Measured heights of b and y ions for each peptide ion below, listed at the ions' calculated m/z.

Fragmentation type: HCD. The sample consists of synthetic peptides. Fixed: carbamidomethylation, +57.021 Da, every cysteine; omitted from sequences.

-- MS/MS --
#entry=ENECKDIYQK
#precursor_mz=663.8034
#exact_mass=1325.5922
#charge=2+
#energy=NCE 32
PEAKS
147.113 = 100 (y1)
244.093 = 37 (b2)
275.171 = 60 (y2)
373.135 = 19 (b3)
438.235 = 66 (y3)
477.739 = 25 (y7 2+)
533.166 = 7 (b4)
542.261 = 12 (y8 2+)
551.319 = 44 (y4)
599.282 = 45 (y9 2+)
666.346 = 61 (y5)
776.288 = 34 (b6)
794.441 = 32 (y6)
889.372 = 37 (b7)
954.471 = 58 (y7)
1052.435 = 27 (b8)
1083.514 = 33 (y8)
1180.494 = 19 (b9)
1197.557 = 5 (y9)

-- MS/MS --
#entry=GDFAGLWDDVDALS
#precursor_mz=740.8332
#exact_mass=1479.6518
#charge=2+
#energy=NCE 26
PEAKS
106.050 = 13 (y1)
219.134 = 73 (y2)
320.124 = 30 (b3)
391.161 = 18 (b4)
448.183 = 15 (b5)
561.267 = 48 (b6)
747.346 = 23 (b7)
920.400 = 14 (y8)
1191.495 = 46 (b11)
1262.532 = 100 (b12)

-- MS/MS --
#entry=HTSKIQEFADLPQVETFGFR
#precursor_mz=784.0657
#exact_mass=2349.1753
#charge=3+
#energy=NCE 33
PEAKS
175.119 = 8 (y1)
239.114 = 13 (b2)
322.187 = 1 (y2)
326.146 = 2 (b3)
348.195 = 2 (b6 2+)
379.209 = 6 (y3)
412.717 = 5 (b7 2+)
454.241 = 8 (b4)
486.251 = 5 (b8 2+)
521.769 = 7 (b9 2+)
526.277 = 8 (y4)
540.777 = 38 (y9 2+)
567.325 = 6 (b5)
579.283 = 34 (b10 2+)
597.319 = 1 (y10 2+)
627.325 = 20 (y5)
635.825 = 5 (b11 2+)
684.351 = 3 (b12 2+)
695.383 = 6 (b6)
748.381 = 1 (b13 2+)
756.367 = 34 (y6)
824.426 = 6 (b7)
855.436 = 40 (y7)
971.495 = 3 (b8)
983.495 = 19 (y8)
1042.532 = 3 (b9)
1080.547 = 100 (y9)
1157.559 = 12 (b10)
1193.631 = 8 (y10)
1270.643 = 13 (b11)
1308.658 = 8 (y11)
1379.695 = 5 (y12)
1783.865 = 1 (y15)

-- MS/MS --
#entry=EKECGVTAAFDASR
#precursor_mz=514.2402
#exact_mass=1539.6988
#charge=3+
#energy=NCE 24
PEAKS
175.119 = 4 (y1)
224.611 = 1 (y4 2+)
258.145 = 3 (b2)
262.151 = 5 (y2)
298.145 = 24 (y5 2+)
302.623 = 1 (b5 2+)
333.188 = 26 (y3)
333.664 = 8 (y6 2+)
352.158 = 3 (b6 2+)
369.182 = 5 (y7 2+)
387.187 = 1 (b3)
402.681 = 9 (b7 2+)
419.706 = 11 (y8 2+)
438.200 = 15 (b8 2+)
448.215 = 64 (y4)
469.241 = 1 (y9 2+)
473.719 = 8 (b9 2+)
497.751 = 1 (y10 2+)
547.218 = 2 (b4)
547.253 = 1 (b10 2+)
577.767 = 1 (y11 2+)
595.283 = 100 (y5)
604.240 = 4 (b5)
604.766 = 1 (b11 2+)
666.321 = 69 (y6)
703.308 = 11 (b6)
737.358 = 29 (y7)
804.356 = 9 (b7)
838.405 = 20 (y8)
875.393 = 12 (b8)
946.430 = 12 (b9)

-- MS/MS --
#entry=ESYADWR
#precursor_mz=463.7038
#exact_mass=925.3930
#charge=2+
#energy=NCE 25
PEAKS
175.119 = 10 (y1)
217.082 = 7 (b2)
274.135 = 2 (y4 2+)
355.666 = 28 (y5 2+)
361.198 = 100 (y2)
380.145 = 1 (b3)
399.182 = 2 (y6 2+)
451.182 = 1 (b4)
476.225 = 83 (y3)
547.262 = 83 (y4)
566.209 = 1 (b5)
710.326 = 37 (y5)
797.358 = 7 (y6)

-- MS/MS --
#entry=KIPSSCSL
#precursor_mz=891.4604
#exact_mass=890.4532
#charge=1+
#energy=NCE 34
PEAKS
219.134 = 2 (y2)
242.186 = 2 (b2)
379.165 = 10 (y3)
426.271 = 1 (b4)
466.197 = 6 (y4)
513.303 = 1 (b5)
553.229 = 3 (y5)
650.281 = 100 (y6)
673.334 = 1 (b6)
760.366 = 2 (b7)
763.365 = 6 (y7)